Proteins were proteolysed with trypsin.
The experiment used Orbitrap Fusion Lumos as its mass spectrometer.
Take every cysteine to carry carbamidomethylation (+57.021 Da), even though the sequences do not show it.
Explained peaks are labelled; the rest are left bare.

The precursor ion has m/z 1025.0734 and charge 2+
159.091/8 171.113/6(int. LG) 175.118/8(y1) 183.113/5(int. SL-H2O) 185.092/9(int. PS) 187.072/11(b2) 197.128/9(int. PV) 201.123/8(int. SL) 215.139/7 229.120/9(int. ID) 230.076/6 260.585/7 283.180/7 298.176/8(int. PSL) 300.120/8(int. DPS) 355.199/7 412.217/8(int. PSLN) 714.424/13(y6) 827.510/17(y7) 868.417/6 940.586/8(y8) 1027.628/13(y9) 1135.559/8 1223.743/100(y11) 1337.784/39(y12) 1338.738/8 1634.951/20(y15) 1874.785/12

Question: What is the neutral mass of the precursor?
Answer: 2048.132 Da. Working: subtract the proton mass 1.00728 from the m/z, then multiply by 2.

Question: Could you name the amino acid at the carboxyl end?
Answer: Arginine (R).

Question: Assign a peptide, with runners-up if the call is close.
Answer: GEIDPSLNPVSILGQILQR
ID confidence: near certain, 99%

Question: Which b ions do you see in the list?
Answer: b2.